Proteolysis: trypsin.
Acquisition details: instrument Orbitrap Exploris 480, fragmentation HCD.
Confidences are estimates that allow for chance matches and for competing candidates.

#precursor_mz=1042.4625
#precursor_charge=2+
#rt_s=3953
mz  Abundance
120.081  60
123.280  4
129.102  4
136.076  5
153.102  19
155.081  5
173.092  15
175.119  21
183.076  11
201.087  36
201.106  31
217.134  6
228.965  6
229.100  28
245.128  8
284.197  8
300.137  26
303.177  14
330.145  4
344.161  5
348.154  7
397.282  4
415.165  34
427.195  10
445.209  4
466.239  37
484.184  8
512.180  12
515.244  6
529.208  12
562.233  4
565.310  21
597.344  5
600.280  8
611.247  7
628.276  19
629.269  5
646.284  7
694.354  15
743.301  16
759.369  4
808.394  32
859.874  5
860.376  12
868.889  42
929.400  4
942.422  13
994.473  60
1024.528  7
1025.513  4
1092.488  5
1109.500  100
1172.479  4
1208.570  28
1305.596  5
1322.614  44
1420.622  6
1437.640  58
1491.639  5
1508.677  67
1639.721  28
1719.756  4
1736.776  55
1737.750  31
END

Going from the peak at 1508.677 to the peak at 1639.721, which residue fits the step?
Taking the difference yields 131.044, in agreement with methionine (M), residue mass 131.040.

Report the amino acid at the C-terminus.
The residue is arginine (R).

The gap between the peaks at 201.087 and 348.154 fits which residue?
With a residue mass of 147.068, phenylalanine (F) matches the gap of 147.067.

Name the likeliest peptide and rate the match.
EAFPMADNVDWNEVYQR
ID confidence: secure

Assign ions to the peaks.
175.119 y1; 303.177 y2; 466.239 y3; 565.310 y4; 694.354 y5; 808.394 y6; 994.473 y7; 1109.500 y8; 1208.570 y9; 1322.614 y10; 1437.640 y11; 1508.677 y12; 1639.721 y13; 1736.776 y14; 868.889 y14^2; 942.422 y15^2; 201.087 b2; 348.154 b3; 445.209 b4; 1305.596 y10-NH3; 1420.622 y11-NH3; 1491.639 y12-NH3; 1719.756 y14-NH3; 860.376 y14-NH3^2; 183.076 b2-H2O; 330.145 b3-H2O; 427.195 b4-H2O; 629.269 b6-H2O; 173.092 a2; 201.106 internal-PM-CO; 217.134 internal-FP-CO; 229.100 internal-PM; 245.128 internal-FP; 300.137 internal-PMA; 415.165 internal-PMAD; 529.208 internal-PMADN; 628.276 internal-PMADNV; 120.081 imm. F; 136.076 imm. Y